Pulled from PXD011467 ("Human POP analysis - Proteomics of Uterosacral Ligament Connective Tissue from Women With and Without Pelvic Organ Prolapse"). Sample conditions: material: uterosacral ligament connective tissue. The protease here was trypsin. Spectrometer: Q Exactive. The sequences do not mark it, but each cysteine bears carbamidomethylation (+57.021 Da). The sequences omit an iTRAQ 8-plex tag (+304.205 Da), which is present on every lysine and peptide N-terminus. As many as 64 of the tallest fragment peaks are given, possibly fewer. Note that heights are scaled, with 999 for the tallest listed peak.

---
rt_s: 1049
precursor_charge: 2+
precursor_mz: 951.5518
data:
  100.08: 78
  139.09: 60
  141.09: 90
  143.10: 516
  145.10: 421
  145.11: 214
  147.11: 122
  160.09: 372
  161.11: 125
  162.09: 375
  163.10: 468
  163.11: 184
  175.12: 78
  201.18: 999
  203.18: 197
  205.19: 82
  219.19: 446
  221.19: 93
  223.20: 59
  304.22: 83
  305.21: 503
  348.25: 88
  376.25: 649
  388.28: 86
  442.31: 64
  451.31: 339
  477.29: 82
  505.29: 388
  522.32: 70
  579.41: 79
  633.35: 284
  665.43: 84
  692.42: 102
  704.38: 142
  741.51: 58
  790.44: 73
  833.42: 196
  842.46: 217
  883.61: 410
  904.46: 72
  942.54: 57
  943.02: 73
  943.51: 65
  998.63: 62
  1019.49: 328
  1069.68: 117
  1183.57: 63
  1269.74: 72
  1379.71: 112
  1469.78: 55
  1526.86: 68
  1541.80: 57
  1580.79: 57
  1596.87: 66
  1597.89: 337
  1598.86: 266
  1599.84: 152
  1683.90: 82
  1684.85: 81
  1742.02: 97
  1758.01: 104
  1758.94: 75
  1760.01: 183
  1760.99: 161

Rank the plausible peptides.
AEQAEADKK [0.99]

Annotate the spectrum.
b1 = 376.25, whole tag = 305.21, y2 = 883.61, b2 = 505.29, y1 = 451.31, b7 = 1019.49, b3 = 633.35, b5 = 833.42, b4 = 704.38, y4 = 1069.68, a1 = 348.25, a2 = 477.29, y6 = 1269.74, b6 = 904.46, y8 = 1526.86, y3 = 998.63, p-H2O(2+) = 942.54

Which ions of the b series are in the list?
b1, b2, b3, b4, b5, b6 and b7.

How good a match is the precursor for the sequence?
-5.0 ppm, based on a calculated m/z of 951.5566.

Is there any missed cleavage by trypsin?
Number missed: 1, directly after K8.